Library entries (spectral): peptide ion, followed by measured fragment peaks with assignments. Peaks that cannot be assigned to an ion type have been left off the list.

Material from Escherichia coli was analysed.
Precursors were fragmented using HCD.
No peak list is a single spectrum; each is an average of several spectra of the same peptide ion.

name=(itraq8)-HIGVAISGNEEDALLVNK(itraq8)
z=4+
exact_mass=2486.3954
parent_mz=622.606
No.;ProductMz;norm. int.;label
1;102.0556;551;immonium E
2;110.0717;294;immonium H
3;305.2101;438;intact tag
4;356.2253;159;b4²⁺
5;391.7435;535;b5²⁺
6;442.2702;188;b1
7;451.3164;1000;y1
8;555.3519;183;b2
9;565.3605;570;y2
10;577.3347;207;b9²⁺
11;641.8575;163;b10²⁺
12;642.3587;178;b10²⁺ iso1
13;664.4304;375;y3
14;711.4423;197;b4
15;763.8914;423;b12²⁺
16;777.5095;177;y4
17;782.4822;150;b5
18;799.4052;182;b13²⁺
19;799.9103;223;b13²⁺ iso1
20;895.5592;176;b6
Certainty: 0.99

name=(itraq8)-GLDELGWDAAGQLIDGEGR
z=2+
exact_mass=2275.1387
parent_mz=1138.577
No.;ProductMz;norm. int.;label
1;157.1097;26;y1-H2O
2;158.0932;26;y1-NH3
3;175.1196;98;y1
4;215.1133;34;y2-NH3
5;232.1413;312;y2
6;257.1266;19;internal AGQ
7;305.2103;44;intact tag
8;362.2321;265;b1
9;418.2059;1000;y4
10;447.3240;89;a2
11;475.3188;156;b2
12;533.2354;130;y5
13;590.3439;380;b3
14;646.3170;24;y6
15;759.4041;63;y7
16;889.4872;102;b6
17;944.4716;104;y9
18;1086.5613;273;y11
19;1129.5790;30;precursor-H2O²⁺
20;1130.0555;41;precursor-NH3²⁺
21;1190.5997;153;b8
22;1201.5739;105;y12
23;1387.6664;34;y13
24;1444.6992;154;y14
25;1557.7594;64;y15
26;1558.7518;83;y15 iso1
27;1668.7800;31;y16-H2O
28;1686.7803;118;y16
29;1801.8424;69;y17
30;1858.9139;38;b15
31;1859.9028;79;b15 iso1
Certainty: 0.99

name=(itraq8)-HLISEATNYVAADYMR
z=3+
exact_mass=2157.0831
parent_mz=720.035
No.;ProductMz;norm. int.;label
1;102.0559;259;immonium E
2;104.0536;179;immonium M
3;110.0724;1000;immonium H
4;136.0769;842;immonium Y
5;175.1203;645;y1
6;221.6394;262;b1²⁺
7;278.1821;298;b2²⁺
8;305.2123;547;intact tag
9;442.2732;505;b1
10;442.7636;176;b5²⁺
11;469.2268;285;y3
12;478.2812;160;b6²⁺
13;519.7993;240;b7-H2O²⁺
14;555.3616;242;b2
15;726.3281;428;y6
16;825.3947;248;y7
Certainty: 0.99

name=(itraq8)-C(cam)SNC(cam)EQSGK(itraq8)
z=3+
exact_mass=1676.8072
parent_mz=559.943
No.;ProductMz;norm. int.;label
1;101.0718;503;immonium Q
2;102.0558;612;immonium E
3;133.0437;701;immonium C(cam)
4;305.2108;635;intact tag
5;353.2126;208;y4-H2O²⁺
6;362.1142;105;internal SNC(cam)
7;451.3179;689;y1
8;465.2430;819;b1
9;508.3397;857;y2
10;552.2744;202;b2
11;595.3718;1000;y3
12;666.3181;710;b3
13;705.4205;100;y4-H2O
14;706.4033;229;y4-NH3
15;723.4316;183;y4
16;798.3554;120;a4
17;826.3484;215;b4
18;955.3886;260;b5
Certainty: 0.99

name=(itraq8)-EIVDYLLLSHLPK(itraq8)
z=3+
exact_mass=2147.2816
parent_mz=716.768
No.;ProductMz;norm. int.;label
1;102.0562;101;immonium E
2;110.0725;1000;immonium H
3;136.0770;445;immonium Y
4;197.1065;43;internal SH-CO
5;201.1257;43;internal LS
6;223.1577;74;internal HL-CO
7;225.1004;75;internal SH
8;251.1522;80;internal HL
9;305.2124;149;intact tag
10;338.1850;72;internal LSH
11;434.2563;138;b1
12;451.3191;283;y1
13;547.3441;77;b2
14;548.3741;574;y2
15;646.4075;63;b3
16;661.4663;51;y3
17;761.4395;227;b4
18;924.5040;216;b5
19;1037.5864;203;b6
20;1150.6753;106;b7
21;1332.7915;41;b9-H2O
Certainty: 0.99